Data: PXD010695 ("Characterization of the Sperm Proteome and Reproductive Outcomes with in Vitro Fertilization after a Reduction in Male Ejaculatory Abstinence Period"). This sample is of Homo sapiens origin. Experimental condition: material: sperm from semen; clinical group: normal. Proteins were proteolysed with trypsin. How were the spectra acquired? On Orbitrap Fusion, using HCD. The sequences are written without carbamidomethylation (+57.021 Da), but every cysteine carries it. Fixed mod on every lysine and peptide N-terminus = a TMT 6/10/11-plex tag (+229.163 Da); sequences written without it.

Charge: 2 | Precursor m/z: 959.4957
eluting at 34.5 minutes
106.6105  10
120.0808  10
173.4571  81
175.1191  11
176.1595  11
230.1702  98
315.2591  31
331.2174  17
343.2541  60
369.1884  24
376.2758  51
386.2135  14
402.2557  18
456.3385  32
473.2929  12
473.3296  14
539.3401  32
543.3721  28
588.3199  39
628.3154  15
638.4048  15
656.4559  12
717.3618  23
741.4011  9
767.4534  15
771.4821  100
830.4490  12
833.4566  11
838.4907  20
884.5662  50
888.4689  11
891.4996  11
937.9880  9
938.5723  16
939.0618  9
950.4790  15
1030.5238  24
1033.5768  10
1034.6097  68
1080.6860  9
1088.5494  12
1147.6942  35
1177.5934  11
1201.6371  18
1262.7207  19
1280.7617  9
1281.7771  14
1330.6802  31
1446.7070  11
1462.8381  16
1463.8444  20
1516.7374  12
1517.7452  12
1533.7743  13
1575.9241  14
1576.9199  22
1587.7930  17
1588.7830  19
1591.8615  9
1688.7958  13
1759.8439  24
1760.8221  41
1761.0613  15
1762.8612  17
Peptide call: TAADELEAFLGGGAPGGR
Match confidence: secure
Modifications: only the fixed ones | Molecular formula: C80[13C]4H133N22[15N]O28 | Mass error: -1.4 ppm | Cleavages seen: 11 of 17 | Protein's organism: Homo sapiens
Peak assignments: 120.0808 is imm F; 175.1191 is y1; 230.1702 is cleaved tag; 331.2174 is b1; 369.1884 is y4-NH3; 386.2135 is y4; 402.2557 is b2; 473.2929 is b3; 588.3199 is b4; 628.3154 is y8; 717.3618 is b5; 741.4011 is y9; 830.4490 is b6; 888.4689 is y10; 1030.5238 is b8; 1088.5494 is y12; 1177.5934 is b9; 1201.6371 is y13; 1330.6802 is y14; 1516.7374 is y16; 1517.7452 is y16 isotope; 1587.7930 is y17; 1588.7830 is y17 isotope